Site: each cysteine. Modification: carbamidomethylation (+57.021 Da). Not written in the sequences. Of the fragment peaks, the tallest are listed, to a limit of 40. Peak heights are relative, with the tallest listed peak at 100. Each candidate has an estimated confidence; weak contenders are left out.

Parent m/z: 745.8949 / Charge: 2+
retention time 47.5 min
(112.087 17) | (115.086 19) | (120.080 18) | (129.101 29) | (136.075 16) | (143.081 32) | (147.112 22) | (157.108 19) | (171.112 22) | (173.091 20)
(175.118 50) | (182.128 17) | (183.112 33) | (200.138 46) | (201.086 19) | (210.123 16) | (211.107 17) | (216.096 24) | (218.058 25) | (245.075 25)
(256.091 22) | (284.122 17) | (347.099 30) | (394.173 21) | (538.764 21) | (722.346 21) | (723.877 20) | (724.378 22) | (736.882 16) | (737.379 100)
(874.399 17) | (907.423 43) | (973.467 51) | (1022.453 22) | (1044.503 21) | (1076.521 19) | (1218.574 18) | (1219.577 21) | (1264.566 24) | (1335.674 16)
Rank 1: RALAAGFGTNANATR (weak)
Marked peaks:
(112.087 17) imm R-17 | (115.086 19) ? | (120.080 18) imm F | (129.101 29) ? | (136.075 16) ? | (143.081 32) ? | (147.112 22) ? | (157.108 19) y1-18 | (171.112 22) ? | (173.091 20) ?
(175.118 50) y1 | (182.128 17) ? | (183.112 33) ? | (200.138 46) ? | (201.086 19) ? | (210.123 16) ? | (211.107 17) ? | (216.096 24) ? | (218.058 25) ? | (245.075 25) ?
(256.091 22) ? | (284.122 17) ? | (347.099 30) ? | (394.173 21) ? | (538.764 21) ? | (722.346 21) ? | (723.877 20) ? | (724.378 22) ? | (736.882 16) parent-18^2+ | (737.379 100) parent-17^2+
(874.399 17) ? | (907.423 43) ? | (973.467 51) ? | (1022.453 22) ? | (1044.503 21) ? | (1076.521 19) ? | (1218.574 18) ? | (1219.577 21) ? | (1264.566 24) ? | (1335.674 16) ?

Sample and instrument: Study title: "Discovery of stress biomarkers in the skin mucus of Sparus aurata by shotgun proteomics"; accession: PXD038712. Taxonomy: Sparus aurata. The sample: material: skin mucus; treatment: hypoxia. Enzyme used for proteolysis: trypsin. Acquisition was done on Q Exactive.